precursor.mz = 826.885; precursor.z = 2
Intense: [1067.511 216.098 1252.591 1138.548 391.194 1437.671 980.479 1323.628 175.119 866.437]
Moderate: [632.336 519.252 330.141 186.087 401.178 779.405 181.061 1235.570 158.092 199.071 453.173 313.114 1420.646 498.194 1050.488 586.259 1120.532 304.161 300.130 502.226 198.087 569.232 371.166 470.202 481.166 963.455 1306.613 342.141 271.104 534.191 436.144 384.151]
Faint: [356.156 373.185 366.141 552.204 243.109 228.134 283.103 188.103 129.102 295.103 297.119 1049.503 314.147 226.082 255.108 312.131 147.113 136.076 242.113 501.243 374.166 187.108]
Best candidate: SQNANASNSFLQSER (near certain, 99%)
Modifications: none | Calculated monoisotopic mass: 1651.7550 Da | Explained intensity: 88% | Bonds covered: 13 of 14 | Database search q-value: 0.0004 | Protein's organism: Spodoptera frugiperda | Observed mass: 1651.755 Da | Order not fixed by the main ion series: S1-Q2
Assignments: {"y1 +R": 175.119, "y2 +E": 304.161, "y3 +S": 391.194, "y4 +Q": 519.252, "y5 +L": 632.336, "y6 +F": 779.405, "y7 +S": 866.437, "y8 +N": 980.479, "y9 +S": 1067.511, "y10 +A": 1138.548, "y11 +N": 1252.591, "y12 +A": 1323.628, "y13 +N": 1437.671, "b2 +SQ": 216.098, "b3 +N": 330.141, "b4 +A": 401.178, "b6 +NA": 586.259, "y1-17": 158.092, "y3-18": 373.185, "y3-17": 374.166, "y4-18": 501.243, "y4-17": 502.226, "y8-17": 963.455, "y9-18": 1049.503, "y9-17": 1050.488, "y10-18": 1120.532, "y11-17": 1235.570, "y12-17": 1306.613, "y13-17": 1420.646, "b2-18": 198.087, "b2-17": 199.071, "b3-18": 312.131, "b3-17": 313.114, "b4-17": 384.151, "b5-17": 498.194, "b6-17": 569.232, "a2": 188.103, "int NA": 186.087, "int QN": 243.109, "int NAN": 300.130, "int QNA": 314.147, "int NANA": 371.166}

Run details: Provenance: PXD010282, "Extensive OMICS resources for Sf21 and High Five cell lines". The study's record names Spodoptera frugiperda and Trichoplusia ni. Recorded for this sample: strain: Sf21; material: cells; extract: tryptic peptides, high pH reversed-phase prefractionated; method: MaxQuant Andromeda peak list, HCD FTMS. Proteolytic enzyme: trypsin. These are deconvoluted peaks, so an ion of higher charge, the precursor included, can appear at its 1+ m/z.